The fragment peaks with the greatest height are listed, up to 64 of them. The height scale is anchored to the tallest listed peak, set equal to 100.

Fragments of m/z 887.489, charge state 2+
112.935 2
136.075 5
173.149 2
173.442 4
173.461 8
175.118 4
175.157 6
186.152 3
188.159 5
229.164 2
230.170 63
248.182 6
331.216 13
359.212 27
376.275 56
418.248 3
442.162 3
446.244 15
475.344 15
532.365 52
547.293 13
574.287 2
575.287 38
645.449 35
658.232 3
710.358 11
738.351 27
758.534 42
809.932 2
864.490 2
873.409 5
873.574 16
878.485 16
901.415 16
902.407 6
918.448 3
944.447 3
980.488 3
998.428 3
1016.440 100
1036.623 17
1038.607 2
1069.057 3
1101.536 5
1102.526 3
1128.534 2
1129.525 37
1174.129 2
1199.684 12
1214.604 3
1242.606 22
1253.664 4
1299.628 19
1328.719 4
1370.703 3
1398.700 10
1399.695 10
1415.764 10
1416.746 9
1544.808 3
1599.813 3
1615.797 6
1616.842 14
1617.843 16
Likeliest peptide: [+229.1629]-ESEYYDILGVK[+229.1629]
Confidence in the match: 99%
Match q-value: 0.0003 | Protein match: (thale cress) hypothetical protein (At4g39150, A0A384LIF6) | Protein positions: 4-14 | Organism: Arabidopsis thaliana | Residues the ladder does not order: none
Fragment matches: 376.275: y1, 475.344: y2, 532.365: y3, 645.449: y4, 758.534: y5, 1036.623: y7, 1199.684: y8, 1328.719: y9, 1415.764: y10, 359.212: b1, 446.244: b2, 575.287: b3, 738.351: b4, 901.415: b5, 1016.440: b6, 1129.525: b7, 1242.606: b8, 1299.628: b9, 1398.700: b10, 998.428: b6-H2O, 331.216: a1, 418.248: a2, 547.293: a3, 710.358: a4, 1101.536: a7, 1370.703: a10, 878.485: prec-H2O++, 442.162: internal YYD, 136.075: Imm-Y, 230.170: intact tag, 1399.695: b10 iso1

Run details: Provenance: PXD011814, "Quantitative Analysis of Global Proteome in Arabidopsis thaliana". The sample was sourced from Arabidopsis thaliana. The sample: material: seedling. Protease used: trypsin. The mass spectrometer used was Q Exactive, with HCD as the fragmentation method.